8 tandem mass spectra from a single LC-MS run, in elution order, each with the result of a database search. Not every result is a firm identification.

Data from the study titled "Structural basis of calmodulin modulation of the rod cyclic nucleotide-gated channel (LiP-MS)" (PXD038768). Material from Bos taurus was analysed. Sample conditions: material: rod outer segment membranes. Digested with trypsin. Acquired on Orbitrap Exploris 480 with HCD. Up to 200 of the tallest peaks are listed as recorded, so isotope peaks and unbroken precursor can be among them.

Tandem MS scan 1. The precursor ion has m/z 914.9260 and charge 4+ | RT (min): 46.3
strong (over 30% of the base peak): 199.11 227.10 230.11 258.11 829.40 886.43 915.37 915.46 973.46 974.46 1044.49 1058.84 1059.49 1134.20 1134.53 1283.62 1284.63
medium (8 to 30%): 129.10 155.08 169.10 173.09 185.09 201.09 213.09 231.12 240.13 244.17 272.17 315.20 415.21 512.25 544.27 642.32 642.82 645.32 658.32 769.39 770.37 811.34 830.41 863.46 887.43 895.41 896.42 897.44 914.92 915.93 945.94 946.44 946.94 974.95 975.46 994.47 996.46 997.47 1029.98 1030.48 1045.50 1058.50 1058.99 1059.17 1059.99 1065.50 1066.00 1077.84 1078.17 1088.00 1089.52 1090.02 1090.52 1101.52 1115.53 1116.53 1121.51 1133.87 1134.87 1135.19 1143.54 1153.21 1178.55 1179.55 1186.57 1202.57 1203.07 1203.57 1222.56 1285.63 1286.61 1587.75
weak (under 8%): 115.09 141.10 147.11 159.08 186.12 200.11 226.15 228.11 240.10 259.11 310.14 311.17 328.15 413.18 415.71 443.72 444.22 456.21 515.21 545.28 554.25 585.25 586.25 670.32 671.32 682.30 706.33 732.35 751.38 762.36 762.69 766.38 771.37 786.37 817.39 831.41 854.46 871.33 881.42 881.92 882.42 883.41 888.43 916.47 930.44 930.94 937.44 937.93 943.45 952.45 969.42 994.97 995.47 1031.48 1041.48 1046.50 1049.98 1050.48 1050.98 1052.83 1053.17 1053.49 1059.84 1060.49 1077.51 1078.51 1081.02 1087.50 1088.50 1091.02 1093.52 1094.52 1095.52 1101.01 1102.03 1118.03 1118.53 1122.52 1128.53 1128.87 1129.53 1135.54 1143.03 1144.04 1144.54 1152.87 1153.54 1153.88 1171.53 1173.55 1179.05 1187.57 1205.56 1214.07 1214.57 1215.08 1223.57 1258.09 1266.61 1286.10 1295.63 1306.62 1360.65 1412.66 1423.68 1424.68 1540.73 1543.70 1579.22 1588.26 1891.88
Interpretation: (cam)-AEPEPTEGAEGKPEPPKDAEQEPAAASGPSTGGDAPK (prob. 0.50) / AE(cam)PEPTEGAEGKPEPPKDAEQEPAAASGPSTGGDAPK (prob. 0.10)
Same sequence; the site is what is uncertain.
Assigned peaks under the best match: y(1) at 147.11; y(2) at 244.17; y(3) at 315.20; y(6) at 544.27; y(7) at 645.32; y(8) at 732.35; y(9) at 829.40; y(9)(2+) at 415.21; y(10) at 886.43; y(10)(2+) at 443.72; y(11) at 973.46; y(12) at 1044.49; y(13) at 1115.53; y(14) at 1186.57; y(15) at 1283.62; y(15)(2+) at 642.32; y(16) at 1412.66; y(17) at 1540.73; y(23)(2+) at 1089.52; y(25)(2+) at 1202.57; y(26)(2+) at 1266.61; y(29)(3+) at 930.44; y(30)(2+) at 1423.68; y(33)(3+) at 1058.50; y(34)(3+) at 1101.52; y(35)(3+) at 1133.87; b(2) at 258.11; b(6) at 682.30; b(7) at 811.34; b(19)(2+) at 994.47; b(20)(3+) at 706.33; b(26)(3+) at 895.41; y(1)-H2O at 129.10; y(2)-H2O at 226.15; y(17)-NH3(2+) at 762.36; y(27)-NH3(2+) at 1286.61; b(2)-H2O at 240.10; b(20)-H2O(2+) at 1049.98; a(2) at 230.11; p(4+) at 914.92; internal-PA-CO at 141.10; internal-GP at 155.08; internal-AS at 159.08; internal-PA at 169.10; internal-AE-CO at 173.09; internal-PS at 185.09; internal-GK at 186.12; internal-PT at 199.11; internal-AE at 201.09; internal-EP at 227.10; internal-PAA at 240.13; internal-EPT-H2O at 310.14; internal-PAAA at 311.17; internal-EPT at 328.15; internal-PTEGA at 456.21; internal-PSTGGD at 515.21; internal-PEPTE at 554.25; internal-PTEGAE at 585.25; internal-PT+i at 200.11; internal-EP+i at 228.11; a(2)+i at 231.12; b(2)+i at 259.11; y(9)(2+)+i at 415.71; y(10)(2+)+i at 444.22; y(6)+i at 545.28; internal-PTEGAE+i at 586.25; y(15)(2+)+i at 642.82; y(9)+i at 830.41; y(9)+2i at 831.41; y(10)+i at 887.43; y(10)+2i at 888.43; y(11)+i at 974.46; y(11)+2i at 975.46; b(19)(2+)+i at 994.97; b(19)(2+)+2i at 995.47; y(12)+i at 1045.50; y(12)+2i at 1046.50; b(20)-H2O(2+)+i at 1050.48; b(20)-H2O(2+)+2i at 1050.98; y(33)(3+)+i at 1058.84; y(33)(3+)+2i at 1059.17; y(23)(2+)+i at 1090.02; y(23)(2+)+2i at 1090.52; y(23)(2+)+3i at 1091.02; y(13)+i at 1116.53; y(35)(3+)+i at 1134.20; y(35)(3+)+2i at 1134.53; y(35)(3+)+3i at 1134.87; y(14)+i at 1187.57; y(25)(2+)+i at 1203.07; y(25)(2+)+2i at 1203.57; y(15)+i at 1284.63; y(15)+2i at 1285.63

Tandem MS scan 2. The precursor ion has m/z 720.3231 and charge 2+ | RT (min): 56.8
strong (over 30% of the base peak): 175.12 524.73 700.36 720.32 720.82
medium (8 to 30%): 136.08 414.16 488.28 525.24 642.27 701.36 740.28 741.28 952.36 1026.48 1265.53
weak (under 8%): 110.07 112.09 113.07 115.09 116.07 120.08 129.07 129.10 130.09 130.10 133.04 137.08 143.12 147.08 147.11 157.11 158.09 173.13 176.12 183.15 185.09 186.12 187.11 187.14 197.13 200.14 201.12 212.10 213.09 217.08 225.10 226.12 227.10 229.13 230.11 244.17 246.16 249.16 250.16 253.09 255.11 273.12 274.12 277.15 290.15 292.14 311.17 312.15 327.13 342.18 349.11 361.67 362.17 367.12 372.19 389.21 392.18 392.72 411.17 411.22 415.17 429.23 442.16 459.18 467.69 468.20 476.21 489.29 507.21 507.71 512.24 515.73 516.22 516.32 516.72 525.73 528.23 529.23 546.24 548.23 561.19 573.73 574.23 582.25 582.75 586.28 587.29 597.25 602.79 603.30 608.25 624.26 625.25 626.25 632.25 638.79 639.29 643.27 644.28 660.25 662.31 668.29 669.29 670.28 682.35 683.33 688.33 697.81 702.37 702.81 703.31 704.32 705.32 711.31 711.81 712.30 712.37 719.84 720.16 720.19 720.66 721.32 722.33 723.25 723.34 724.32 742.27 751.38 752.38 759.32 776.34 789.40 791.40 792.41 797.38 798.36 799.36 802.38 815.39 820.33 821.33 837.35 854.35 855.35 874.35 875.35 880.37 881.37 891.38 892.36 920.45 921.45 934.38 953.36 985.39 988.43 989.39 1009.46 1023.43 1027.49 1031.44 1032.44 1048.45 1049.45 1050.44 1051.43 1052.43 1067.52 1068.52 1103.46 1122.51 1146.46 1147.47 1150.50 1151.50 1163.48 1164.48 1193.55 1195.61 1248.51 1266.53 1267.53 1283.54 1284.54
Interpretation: no reliable match

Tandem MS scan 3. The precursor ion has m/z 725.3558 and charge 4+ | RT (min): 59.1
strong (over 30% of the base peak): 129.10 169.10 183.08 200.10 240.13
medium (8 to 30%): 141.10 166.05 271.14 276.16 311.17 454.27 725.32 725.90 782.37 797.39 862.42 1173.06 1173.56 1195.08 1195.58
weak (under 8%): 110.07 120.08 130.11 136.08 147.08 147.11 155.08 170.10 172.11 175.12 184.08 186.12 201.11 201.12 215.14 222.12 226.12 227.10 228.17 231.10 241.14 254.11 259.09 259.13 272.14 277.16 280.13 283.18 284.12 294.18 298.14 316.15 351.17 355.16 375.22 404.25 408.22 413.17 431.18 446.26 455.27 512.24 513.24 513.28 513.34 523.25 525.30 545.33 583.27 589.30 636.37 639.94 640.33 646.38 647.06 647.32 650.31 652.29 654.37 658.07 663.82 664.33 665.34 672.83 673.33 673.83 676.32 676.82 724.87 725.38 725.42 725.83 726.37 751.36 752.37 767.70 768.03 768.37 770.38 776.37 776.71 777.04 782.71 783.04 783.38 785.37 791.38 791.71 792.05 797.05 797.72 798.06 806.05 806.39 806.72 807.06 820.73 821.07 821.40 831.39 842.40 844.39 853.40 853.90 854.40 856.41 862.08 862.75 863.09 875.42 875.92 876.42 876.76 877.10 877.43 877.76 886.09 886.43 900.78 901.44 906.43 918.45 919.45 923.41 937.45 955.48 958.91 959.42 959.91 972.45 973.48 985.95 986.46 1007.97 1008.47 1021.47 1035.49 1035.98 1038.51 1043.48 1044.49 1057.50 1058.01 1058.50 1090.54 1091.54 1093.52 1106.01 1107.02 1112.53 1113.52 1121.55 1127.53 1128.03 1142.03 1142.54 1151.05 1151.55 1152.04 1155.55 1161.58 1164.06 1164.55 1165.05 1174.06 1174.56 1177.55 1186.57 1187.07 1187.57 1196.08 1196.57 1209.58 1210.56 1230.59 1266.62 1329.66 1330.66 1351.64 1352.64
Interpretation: no reliable match

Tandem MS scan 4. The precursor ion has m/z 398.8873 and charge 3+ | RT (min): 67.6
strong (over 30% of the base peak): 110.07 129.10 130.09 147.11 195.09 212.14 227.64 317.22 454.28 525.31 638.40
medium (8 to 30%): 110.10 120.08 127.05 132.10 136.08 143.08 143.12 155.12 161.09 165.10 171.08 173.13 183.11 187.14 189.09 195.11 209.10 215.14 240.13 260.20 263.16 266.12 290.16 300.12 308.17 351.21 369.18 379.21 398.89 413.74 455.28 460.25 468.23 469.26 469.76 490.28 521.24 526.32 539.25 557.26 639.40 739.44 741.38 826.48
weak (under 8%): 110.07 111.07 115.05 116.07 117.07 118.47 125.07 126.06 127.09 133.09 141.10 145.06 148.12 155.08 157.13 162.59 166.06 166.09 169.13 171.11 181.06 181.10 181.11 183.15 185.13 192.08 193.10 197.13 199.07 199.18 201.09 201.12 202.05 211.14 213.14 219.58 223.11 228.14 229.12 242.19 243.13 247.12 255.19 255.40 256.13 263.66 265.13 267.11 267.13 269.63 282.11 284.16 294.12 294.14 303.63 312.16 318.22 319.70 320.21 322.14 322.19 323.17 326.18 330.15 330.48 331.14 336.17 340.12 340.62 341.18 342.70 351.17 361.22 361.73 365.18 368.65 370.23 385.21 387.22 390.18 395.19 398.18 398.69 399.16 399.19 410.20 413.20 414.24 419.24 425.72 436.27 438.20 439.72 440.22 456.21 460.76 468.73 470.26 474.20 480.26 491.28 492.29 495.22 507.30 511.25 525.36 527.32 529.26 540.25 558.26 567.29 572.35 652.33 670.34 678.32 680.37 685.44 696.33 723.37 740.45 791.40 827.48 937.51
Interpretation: GSLE(-h2o)STLAHGLK (prob. 0.85)
Assigned peaks: y(1) at 147.11; y(2) at 260.20; y(3) at 317.22; y(4) at 454.28; y(4)(2+) at 227.64; y(5) at 525.31; y(5)(2+) at 263.16; y(6) at 638.40; y(6)(2+) at 319.70; y(7) at 739.44; y(7)(2+) at 370.23; y(8) at 826.48; y(8)(2+) at 413.74; y(9) at 937.51; y(9)(2+) at 469.26; b(2) at 145.06; b(4) at 369.18; b(5) at 456.21; b(6) at 557.26; b(7) at 670.34; b(8) at 741.38; b(9)(2+) at 439.72; b(10)(2+) at 468.23; y(1)-H2O at 129.10; y(1)-NH3 at 130.09; y(2)-H2O at 242.19; y(4)-H2O at 436.27; y(7)-H2O(2+) at 361.22; y(9)-H2O(2+) at 460.25; b(2)-H2O at 127.05; b(3)-H2O at 240.13; b(4)-H2O at 351.17; b(5)-H2O at 438.20; b(6)-H2O at 539.25; b(7)-H2O at 652.33; b(8)-H2O at 723.37; a(2) at 117.07; a(4) at 341.18; a(6) at 529.26; p(3+) at 398.89; internal-GL-CO at 143.12; internal-LA-CO at 157.13; internal-ST-CO at 161.09; internal-E(-h2o)S-CO at 171.08; internal-GL at 171.11; internal-SL-CO at 173.13; internal-E(-h2o)S-H2O at 181.06; internal-AH-CO at 181.11; internal-SL-H2O at 183.11; internal-LA at 185.13; internal-TL-CO at 187.14; internal-ST at 189.09; internal-HG at 195.09; internal-TL-H2O at 197.13; internal-E(-h2o)S at 199.07; internal-SL at 201.12; internal-AH at 209.10; internal-TL at 215.14; internal-AHG at 266.12; internal-E(-h2o)ST-H2O at 282.11; internal-SLE(-h2o)-H2O at 294.14; internal-E(-h2o)ST at 300.12; internal-HGL at 308.17; internal-SLE(-h2o) at 312.16; internal-LAH at 322.19; internal-LAHG at 379.21; internal-LE(-h2o)ST at 413.20; Imm-H at 110.07; Imm-H+i at 111.07; y(1)+i at 148.12; y(4)(2+)+i at 228.14; y(5)(2+)+i at 263.66; internal-AHG+i at 267.13; y(3)+i at 318.22; y(6)(2+)+i at 320.21; y(7)-H2O(2+)+i at 361.73; y(8)(2+)+i at 414.24; b(9)(2+)+i at 440.22; y(4)+i at 455.28; y(9)-H2O(2+)+i at 460.76; b(10)(2+)+i at 468.73; y(9)(2+)+i at 469.76; y(9)(2+)+2i at 470.26; y(5)+i at 526.32; y(5)+2i at 527.32; b(6)-H2O+i at 540.25; b(6)+i at 558.26; y(6)+i at 639.40; y(7)+i at 740.45; y(8)+i at 827.48

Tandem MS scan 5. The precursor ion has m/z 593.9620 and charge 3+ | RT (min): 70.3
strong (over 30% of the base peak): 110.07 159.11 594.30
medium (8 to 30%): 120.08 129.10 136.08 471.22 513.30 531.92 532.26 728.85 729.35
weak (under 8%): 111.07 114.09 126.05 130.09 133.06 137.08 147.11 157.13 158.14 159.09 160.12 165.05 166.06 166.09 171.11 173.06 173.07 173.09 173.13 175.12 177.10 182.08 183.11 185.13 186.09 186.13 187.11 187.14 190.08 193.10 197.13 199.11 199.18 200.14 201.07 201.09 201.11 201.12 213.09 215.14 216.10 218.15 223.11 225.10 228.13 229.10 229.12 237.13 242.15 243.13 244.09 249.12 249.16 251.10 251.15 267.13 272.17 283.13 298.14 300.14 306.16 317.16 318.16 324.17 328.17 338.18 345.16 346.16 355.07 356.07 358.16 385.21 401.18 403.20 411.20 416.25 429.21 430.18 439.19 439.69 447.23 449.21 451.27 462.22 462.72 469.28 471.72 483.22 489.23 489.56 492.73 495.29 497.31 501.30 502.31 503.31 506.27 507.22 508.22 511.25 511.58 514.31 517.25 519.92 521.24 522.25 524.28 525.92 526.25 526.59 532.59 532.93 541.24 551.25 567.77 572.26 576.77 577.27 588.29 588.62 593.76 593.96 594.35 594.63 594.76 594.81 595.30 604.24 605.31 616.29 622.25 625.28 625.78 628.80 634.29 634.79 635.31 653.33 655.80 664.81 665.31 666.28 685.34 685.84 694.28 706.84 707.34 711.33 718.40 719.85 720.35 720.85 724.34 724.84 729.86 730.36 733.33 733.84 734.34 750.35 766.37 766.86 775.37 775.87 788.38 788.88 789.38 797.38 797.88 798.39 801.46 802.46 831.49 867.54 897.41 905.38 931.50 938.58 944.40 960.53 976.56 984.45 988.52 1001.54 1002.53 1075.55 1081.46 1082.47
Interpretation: SVHSLISDFKDPPTAK with a potassium ion in place of a proton (+37.956 Da); the site is not settled (prob. 0.90)
Assigned peaks: y(1) at 147.11; y(2) at 218.15; y(4) at 416.25; y(5) at 513.30; y(6) at 666.28; y(8)(2+) at 471.22; y(10)(2+) at 572.26; y(11)(2+) at 628.80; y(12)(2+) at 685.34; y(13)(2+) at 728.85; y(14)(2+) at 797.38; y(14)(3+) at 531.92; b(2) at 187.11; b(3) at 324.17; b(4) at 411.20; b(5) at 524.28; b(11)(2+) at 634.29; y(1)-H2O at 129.10; y(1)-NH3 at 130.09; y(2)-H2O at 200.14; y(2)-NH3 at 201.12; y(5)-H2O at 495.29; y(8)-H2O(2+) at 462.22; y(13)-H2O(2+) at 719.85; y(14)-H2O(2+) at 788.38; y(14)-NH3(2+) at 788.88; b(3)-H2O at 306.16; b(5)-H2O at 506.27; b(11)-H2O(2+) at 625.28; a(2) at 159.11; p-NH3(3+) at 588.29; p(3+) at 593.96; internal-HSL at 338.18; internal-HSLI at 451.27; Imm-H at 110.07; Imm-F at 120.08; Imm-H+i at 111.07; a(2)+i at 160.12; y(8)-H2O(2+)+i at 462.72; y(8)(2+)+i at 471.72; y(5)+i at 514.31; y(14)(3+)+i at 532.26; y(14)(3+)+2i at 532.59; y(14)(3+)+3i at 532.93; p-NH3(3+)+i at 588.62; b(11)-H2O(2+)+i at 625.78; b(11)(2+)+i at 634.79; y(12)(2+)+i at 685.84; y(13)-H2O(2+)+i at 720.35; y(13)-H2O(2+)+2i at 720.85; y(13)(2+)+i at 729.35; y(13)(2+)+2i at 729.86; y(13)(2+)+3i at 730.36; y(14)-NH3(2+)+i at 789.38; y(14)(2+)+i at 797.88; y(14)(2+)+2i at 798.39

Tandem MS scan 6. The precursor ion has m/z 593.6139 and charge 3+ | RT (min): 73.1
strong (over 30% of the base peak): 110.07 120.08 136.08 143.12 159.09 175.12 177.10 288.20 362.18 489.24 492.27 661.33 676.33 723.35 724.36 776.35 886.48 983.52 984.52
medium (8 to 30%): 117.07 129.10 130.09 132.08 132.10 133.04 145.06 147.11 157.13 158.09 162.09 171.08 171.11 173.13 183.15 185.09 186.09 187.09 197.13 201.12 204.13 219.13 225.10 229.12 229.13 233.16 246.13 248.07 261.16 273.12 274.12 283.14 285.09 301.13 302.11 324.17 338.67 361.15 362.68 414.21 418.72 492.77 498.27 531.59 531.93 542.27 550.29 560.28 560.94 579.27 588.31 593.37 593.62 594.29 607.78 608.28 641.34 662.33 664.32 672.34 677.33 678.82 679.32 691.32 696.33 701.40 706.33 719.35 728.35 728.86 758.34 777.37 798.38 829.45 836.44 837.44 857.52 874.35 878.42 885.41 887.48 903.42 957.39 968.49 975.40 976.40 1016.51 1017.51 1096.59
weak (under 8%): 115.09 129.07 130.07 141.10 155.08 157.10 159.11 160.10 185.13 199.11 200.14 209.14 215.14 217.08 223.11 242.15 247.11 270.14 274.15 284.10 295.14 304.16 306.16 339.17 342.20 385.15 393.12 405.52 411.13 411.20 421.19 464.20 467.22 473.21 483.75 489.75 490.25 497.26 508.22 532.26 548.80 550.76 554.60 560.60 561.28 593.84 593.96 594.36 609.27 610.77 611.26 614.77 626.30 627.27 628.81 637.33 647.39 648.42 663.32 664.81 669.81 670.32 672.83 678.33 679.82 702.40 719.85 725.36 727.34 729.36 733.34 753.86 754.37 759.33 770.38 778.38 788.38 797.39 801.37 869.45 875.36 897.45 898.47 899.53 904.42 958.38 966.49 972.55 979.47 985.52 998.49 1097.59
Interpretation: SGQYSC(cam)IFLPEH(cam)AGR (prob. 0.65) / SGQYSC(cam)IFLPE(cam)HAGR (prob. 0.05)
Same sequence; the site is what is uncertain.
Assigned peaks under the best match: y(1) at 175.12; y(4) at 497.26; y(5) at 626.30; y(6) at 723.35; y(6)(2+) at 362.18; y(7) at 836.44; y(7)(2+) at 418.72; y(9) at 1096.59; y(9)(2+) at 548.80; y(10)(2+) at 628.81; y(11)(2+) at 672.34; y(12)(2+) at 753.86; b(2) at 145.06; b(3) at 273.12; y(1)-NH3 at 158.09; y(5)-NH3 at 609.27; y(6)-NH3 at 706.33; y(8)-NH3 at 966.49; a(2) at 117.07; internal-SC(cam)I at 361.15; internal-YSC(cam)-H2O at 393.12; internal-YSC(cam) at 411.13; internal-C(cam)IF at 421.19; internal-SC(cam)IF at 508.22; Imm-H at 110.07; Imm-F at 120.08; Imm-C(cam) at 133.04; Imm-Y at 136.08; y(6)(2+)+i at 362.68; y(6)+i at 724.36; y(6)+2i at 725.36; y(7)+i at 837.44; y(9)+i at 1097.59

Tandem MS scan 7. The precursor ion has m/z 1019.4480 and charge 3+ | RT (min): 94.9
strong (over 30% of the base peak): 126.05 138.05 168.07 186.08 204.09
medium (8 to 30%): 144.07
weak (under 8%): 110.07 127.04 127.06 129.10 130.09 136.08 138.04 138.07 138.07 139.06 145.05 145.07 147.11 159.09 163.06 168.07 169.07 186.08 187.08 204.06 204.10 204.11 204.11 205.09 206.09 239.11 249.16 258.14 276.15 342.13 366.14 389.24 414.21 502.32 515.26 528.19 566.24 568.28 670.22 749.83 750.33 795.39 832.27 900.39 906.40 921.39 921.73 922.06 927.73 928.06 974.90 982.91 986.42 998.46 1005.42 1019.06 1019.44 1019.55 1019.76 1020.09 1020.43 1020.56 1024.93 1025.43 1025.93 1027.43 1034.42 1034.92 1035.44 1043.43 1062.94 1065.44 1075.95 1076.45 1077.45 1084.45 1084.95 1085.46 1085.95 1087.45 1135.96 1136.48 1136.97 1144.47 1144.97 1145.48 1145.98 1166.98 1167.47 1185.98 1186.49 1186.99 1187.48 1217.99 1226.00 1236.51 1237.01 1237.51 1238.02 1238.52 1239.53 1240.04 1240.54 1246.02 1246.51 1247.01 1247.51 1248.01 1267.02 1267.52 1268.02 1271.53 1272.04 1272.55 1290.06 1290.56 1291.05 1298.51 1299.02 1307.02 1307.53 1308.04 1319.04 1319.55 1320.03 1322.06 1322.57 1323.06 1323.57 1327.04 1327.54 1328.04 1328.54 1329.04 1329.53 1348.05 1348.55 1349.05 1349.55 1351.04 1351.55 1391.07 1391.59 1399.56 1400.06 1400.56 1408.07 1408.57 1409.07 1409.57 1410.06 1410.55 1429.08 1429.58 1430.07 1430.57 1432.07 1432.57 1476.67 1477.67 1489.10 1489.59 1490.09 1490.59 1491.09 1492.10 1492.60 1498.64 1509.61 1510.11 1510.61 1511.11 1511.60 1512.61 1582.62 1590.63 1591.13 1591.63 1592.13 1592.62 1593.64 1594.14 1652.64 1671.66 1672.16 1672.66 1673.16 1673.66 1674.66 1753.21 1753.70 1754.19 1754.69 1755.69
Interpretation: YLHTALEGM(ox)ANPEDPEC(cam)ESEGWLLEK with a sodium ion in place of a proton (+21.982 Da) (unlocalised) (prob. 0.40)
Assigned peaks: y(1) at 147.11; y(2) at 276.15; y(3) at 389.24; y(4) at 502.32; y(12) at 1498.64; y(12)(2+) at 749.83; y(22)(2+) at 1271.53; y(23)(2+) at 1322.06; b(3) at 414.21; b(4) at 515.26; b(24)(2+) at 1391.07; y(1)-H2O at 129.10; y(1)-NH3 at 130.09; y(2)-H2O at 258.14; y(22)-CH4SO(2+) at 1239.53; y(23)-CH4SO(2+) at 1290.06; b(5)-H2O at 568.28; b(17)-H2O(2+) at 974.90; a(2) at 249.16; Imm-H at 110.07; Imm-Y at 136.08; Imm-W at 159.09; y(12)(2+)+i at 750.33; y(22)-CH4SO(2+)+i at 1240.04; y(22)-CH4SO(2+)+2i at 1240.54; y(22)(2+)+i at 1272.04; y(22)(2+)+2i at 1272.55; y(23)-CH4SO(2+)+i at 1290.56; y(23)-CH4SO(2+)+2i at 1291.05; y(23)(2+)+i at 1322.57; y(23)(2+)+2i at 1323.06; y(23)(2+)+3i at 1323.57

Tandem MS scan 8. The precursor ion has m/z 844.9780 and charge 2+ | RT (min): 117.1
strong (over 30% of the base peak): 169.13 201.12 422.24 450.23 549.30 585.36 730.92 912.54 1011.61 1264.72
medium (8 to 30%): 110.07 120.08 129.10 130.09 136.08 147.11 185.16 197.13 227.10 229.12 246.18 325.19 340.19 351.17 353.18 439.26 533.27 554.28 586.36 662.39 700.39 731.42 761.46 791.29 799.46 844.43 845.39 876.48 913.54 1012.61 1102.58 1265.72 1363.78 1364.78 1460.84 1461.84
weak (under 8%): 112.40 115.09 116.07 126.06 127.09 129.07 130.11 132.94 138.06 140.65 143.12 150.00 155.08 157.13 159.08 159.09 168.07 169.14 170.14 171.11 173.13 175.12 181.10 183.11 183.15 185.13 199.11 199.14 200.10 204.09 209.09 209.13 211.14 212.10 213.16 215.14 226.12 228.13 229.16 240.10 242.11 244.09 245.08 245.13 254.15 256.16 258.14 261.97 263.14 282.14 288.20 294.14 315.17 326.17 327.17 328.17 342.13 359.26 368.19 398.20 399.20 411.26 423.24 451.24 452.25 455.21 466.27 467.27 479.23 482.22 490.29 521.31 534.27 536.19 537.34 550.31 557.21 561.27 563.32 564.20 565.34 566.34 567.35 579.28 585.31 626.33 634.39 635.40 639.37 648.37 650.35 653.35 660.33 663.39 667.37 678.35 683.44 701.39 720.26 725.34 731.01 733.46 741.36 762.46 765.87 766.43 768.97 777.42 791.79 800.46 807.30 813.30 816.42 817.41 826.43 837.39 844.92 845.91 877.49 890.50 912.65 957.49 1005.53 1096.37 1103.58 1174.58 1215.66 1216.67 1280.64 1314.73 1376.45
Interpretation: VEPVD(-h2o)GVVLVDPELVK (prob. 0.90)
Assigned peaks: y(1) at 147.11; y(2) at 246.18; y(3) at 359.26; y(5) at 585.36; y(6) at 700.39; y(7) at 799.46; y(8) at 912.54; y(9) at 1011.61; y(12) at 1264.72; y(13) at 1363.78; y(14) at 1460.84; y(14)(2+) at 730.92; b(2) at 229.12; b(3) at 326.17; b(6) at 579.28; b(7) at 678.35; b(8) at 777.42; b(9) at 890.50; y(1)-H2O at 129.10; y(1)-NH3 at 130.09; y(2)-NH3 at 229.16; y(5)-H2O at 567.35; b(6)-H2O at 561.27; b(7)-H2O at 660.33; a(2) at 201.12; a(7) at 650.35; internal-PV-CO at 169.13; internal-VL-CO at 185.16; internal-PV at 197.13; internal-EP-CO at 199.11; internal-VV at 199.14; internal-EP-H2O at 209.09; internal-VL at 213.16; internal-EP at 227.10; internal-GVV at 256.16; internal-PVD(-h2o) at 294.14; internal-PEL at 340.19; internal-DPE at 342.13; internal-PVD(-h2o)G at 351.17; internal-VD(-h2o)GV at 353.18; internal-PELV at 439.26; internal-PVD(-h2o)GV at 450.23; internal-DPEL at 455.21; internal-PVD(-h2o)GVV at 549.30; y(1)-H2O+i at 130.11; internal-PV-CO+i at 170.14; internal-PVD(-h2o)GV+i at 451.24; internal-PVD(-h2o)GVV+i at 550.31; y(5)+i at 586.36; y(6)+i at 701.39; y(14)(2+)+i at 731.42; y(7)+i at 800.46; y(8)+i at 913.54; y(9)+i at 1012.61; y(12)+i at 1265.72; y(13)+i at 1364.78; y(14)+i at 1461.84